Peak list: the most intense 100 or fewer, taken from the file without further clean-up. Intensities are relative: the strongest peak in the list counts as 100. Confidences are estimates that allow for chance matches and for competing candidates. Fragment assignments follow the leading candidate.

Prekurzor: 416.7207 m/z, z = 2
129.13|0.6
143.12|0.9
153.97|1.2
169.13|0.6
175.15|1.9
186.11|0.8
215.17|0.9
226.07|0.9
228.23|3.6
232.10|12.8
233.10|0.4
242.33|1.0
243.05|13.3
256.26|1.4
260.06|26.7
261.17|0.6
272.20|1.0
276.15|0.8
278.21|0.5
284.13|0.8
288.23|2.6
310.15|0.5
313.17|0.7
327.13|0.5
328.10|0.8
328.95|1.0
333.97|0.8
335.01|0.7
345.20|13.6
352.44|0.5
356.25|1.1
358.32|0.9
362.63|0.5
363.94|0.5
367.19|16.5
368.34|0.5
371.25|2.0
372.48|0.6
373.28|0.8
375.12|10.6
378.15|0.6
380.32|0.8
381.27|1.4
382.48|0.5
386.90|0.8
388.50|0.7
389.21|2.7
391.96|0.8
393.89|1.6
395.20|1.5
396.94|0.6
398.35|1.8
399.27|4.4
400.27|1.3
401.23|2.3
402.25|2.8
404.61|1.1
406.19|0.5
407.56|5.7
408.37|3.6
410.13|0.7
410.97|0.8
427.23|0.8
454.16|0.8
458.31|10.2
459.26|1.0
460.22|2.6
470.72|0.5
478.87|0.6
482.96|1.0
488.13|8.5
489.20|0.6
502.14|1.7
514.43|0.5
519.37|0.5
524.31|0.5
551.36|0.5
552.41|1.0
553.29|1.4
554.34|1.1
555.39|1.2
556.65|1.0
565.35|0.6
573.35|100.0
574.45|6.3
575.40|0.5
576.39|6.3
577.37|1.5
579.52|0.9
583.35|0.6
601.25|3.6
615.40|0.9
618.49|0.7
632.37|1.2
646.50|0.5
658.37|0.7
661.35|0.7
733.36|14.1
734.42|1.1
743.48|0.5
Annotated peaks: y_3+ at 345.20, y_4+ at 458.31, y_5+ at 573.35, y_6+ at 733.36, y_6++ at 367.19, b_2+ at 260.06, b_3+ at 375.12, b_4+ at 488.13, b_5+ at 601.25, b_2-NH3+ at 243.05, a_4+ at 460.22, y_2+ or a_2+ at 232.10, y_4+ isotope at 459.26, b_4+ isotope at 489.20, y_5+ isotope at 574.45, y_6+ isotope at 734.42
Possible identities:
1. VC[Carbamidomethyl]DILGR (prob. 99%)
Elemental formula: C34H61N11O11S
Backbone bonds with an ion: 5 of 6
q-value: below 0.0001
Protein: Phosphoribosylformylglycinamidine synthase subunit PurL (purL, A6QFS7)

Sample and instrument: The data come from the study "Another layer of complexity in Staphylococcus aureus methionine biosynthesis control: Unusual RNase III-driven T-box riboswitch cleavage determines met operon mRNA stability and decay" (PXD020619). Organism of origin: Staphylococcus aureus subsp. aureus str. Newman. Protease: trypsin. The method of fragmentation was CID. MS2 resolution: low (0.5 m/z tolerance).